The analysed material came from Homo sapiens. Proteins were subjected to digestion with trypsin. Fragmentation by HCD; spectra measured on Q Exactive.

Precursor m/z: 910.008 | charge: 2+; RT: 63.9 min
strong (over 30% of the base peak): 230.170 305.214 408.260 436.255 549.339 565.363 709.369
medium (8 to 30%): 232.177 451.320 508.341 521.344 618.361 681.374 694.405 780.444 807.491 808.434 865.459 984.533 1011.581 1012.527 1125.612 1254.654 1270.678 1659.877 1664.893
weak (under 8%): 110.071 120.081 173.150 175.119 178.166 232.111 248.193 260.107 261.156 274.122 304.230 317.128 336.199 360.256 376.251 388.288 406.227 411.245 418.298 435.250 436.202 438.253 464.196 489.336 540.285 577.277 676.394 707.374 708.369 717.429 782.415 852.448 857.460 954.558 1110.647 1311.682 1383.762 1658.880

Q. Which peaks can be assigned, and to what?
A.
  436.255 b1+
  565.363 y3+
  709.369 b3+
  549.339 b2+
  305.214 cleaved tag
  408.260 a1+
  865.459 b5+
  694.405 y4+
  451.320 y1+
  1011.581 y7+
  1012.527 b6+
  808.434 b4+
  681.374 a3+
  807.491 y5+
  508.341 y2+
  984.533 a6+
  521.344 a2+
  780.444 a4+
  1125.612 b7+
  1270.678 y9+
  1254.654 b8+
  120.081 imm(F)
  954.558 y6+
  1110.647 y8+
  317.128 internal C(cam)VG
  274.122 internal IC(cam)
  1383.762 y10+
  464.196 internal C(cam)VGF
  676.394 y4-H2O+
  232.111 internal C(cam)V-CO
  260.107 internal C(cam)V
  1311.682 b9+

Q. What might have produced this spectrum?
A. (tmtpro)-MIC(cam)VGFLEGGK(tmtpro) (almost certain, 99%)

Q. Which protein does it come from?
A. Trypsin (P00761, Sus scrofa), residues 168 to 178.

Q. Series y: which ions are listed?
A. y1, y2, y3, y4, y5, y6, y7, y8, y9 and y10.